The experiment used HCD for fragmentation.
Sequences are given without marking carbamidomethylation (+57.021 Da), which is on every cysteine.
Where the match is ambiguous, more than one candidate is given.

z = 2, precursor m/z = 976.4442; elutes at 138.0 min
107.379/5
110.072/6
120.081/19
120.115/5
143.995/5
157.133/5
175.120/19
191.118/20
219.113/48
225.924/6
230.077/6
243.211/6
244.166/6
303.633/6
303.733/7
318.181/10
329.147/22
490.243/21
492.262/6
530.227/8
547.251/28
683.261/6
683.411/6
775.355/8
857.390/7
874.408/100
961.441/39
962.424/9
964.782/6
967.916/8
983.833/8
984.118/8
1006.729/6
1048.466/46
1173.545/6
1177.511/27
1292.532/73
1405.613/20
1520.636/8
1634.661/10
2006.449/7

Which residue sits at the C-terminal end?
Arginine, i.e. R.

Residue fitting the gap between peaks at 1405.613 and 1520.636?
The spacing comes out at 115.023. That corresponds to aspartate (D), residue mass 115.027.

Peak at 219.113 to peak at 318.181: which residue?
Delta = 99.068; match: valine (V) (residue mass 99.068).

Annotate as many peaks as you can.
175.120	y1 +R
490.243	y3 +WE
874.408	y7
961.441	y8 +S
1048.466	y9 +S
1177.511	y10 +E
1292.532	y11 +D
1405.613	y12 +I
1520.636	y13 +D
1634.661	y14 +N
219.113	b2 +AF
318.181	b3 +V
547.251	b5 +ND
775.355	b7 +ID
857.390	y7-NH3
530.227	b5-NH3
191.118	a2
967.916	parent-NH3++
230.077	internal ND
329.147	internal VND
120.081	imm. F

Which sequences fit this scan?
AFVNDIDESSPGTEWER, probability 0.90

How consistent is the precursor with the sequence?
Theoretical m/z 976.4371; mass error +7.3 ppm.

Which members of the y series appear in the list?
y1, y3, y7, y8, y9, y10, y11, y12, y13 and y14.

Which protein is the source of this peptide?
Clathrin light chain A (CLTA, P09496), residues 197 to 213.

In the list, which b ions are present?
b2, b3, b5 and b7.